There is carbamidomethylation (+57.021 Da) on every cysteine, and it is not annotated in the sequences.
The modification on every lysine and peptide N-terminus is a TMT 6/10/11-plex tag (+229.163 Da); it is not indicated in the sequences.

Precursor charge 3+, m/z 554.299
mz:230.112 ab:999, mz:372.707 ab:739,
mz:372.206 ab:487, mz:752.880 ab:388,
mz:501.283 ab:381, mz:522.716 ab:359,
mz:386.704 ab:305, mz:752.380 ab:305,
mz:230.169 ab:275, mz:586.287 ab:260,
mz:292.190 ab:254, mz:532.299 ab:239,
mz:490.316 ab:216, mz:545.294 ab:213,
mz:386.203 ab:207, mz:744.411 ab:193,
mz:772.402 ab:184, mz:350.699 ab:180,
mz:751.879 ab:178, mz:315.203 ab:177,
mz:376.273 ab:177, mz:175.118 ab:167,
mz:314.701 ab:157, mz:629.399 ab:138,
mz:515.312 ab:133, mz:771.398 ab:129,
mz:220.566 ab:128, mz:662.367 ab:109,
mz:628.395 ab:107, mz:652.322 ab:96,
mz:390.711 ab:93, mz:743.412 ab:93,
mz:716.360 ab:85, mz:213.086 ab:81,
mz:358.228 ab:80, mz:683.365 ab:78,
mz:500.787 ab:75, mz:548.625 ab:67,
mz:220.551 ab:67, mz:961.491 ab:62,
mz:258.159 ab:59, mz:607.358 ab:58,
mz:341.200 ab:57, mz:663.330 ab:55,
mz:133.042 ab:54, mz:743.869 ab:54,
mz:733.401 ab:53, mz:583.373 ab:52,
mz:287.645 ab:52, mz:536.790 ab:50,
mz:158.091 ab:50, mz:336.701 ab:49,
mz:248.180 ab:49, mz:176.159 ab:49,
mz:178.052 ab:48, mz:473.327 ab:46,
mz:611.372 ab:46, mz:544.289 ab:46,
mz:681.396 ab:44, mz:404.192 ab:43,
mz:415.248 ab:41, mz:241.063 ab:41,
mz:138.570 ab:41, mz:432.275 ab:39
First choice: QGERPMAGDNK
Posterior probability: 0.90
PTMs: only the fixed ones; Backbone bonds with an ion: 8 of 10; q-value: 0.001; Protein match: Chaperone protein DnaK (dnaK, A0A6P1ZEN0); Position in protein: 436-446; Precursor neutral mass: 1659.875 Da
Marked peaks: 376.273 y(1) | 490.316 y(2) | 662.367 y(4) | 733.401 y(5) | 961.491 y(7) | 358.228 b(1) | 415.248 b(2) | 544.289 b(3) | 350.699 b(4) 2+ | 586.287 b(9) 2+ | 683.365 b(4)-NH3 | 390.711 b(5)-NH3 2+ | 548.625 parent-NH3 3+ | 230.169 tag ion

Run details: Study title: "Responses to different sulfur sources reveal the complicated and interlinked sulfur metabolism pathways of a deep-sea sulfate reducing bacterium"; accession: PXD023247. This one is from Oceanidesulfovibrio marinus. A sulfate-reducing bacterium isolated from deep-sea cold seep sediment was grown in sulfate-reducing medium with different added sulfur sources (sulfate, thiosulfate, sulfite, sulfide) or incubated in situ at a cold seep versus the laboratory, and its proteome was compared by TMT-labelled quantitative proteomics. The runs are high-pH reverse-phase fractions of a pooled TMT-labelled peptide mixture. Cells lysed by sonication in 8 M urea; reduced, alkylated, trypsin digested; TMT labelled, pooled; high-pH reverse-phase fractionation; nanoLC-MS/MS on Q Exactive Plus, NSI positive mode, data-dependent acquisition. Experimental condition: run type: fraction series; strain: CS1; material: cells. The protease used was trypsin. Spectra were recorded on Q Exactive Plus using HCD fragmentation.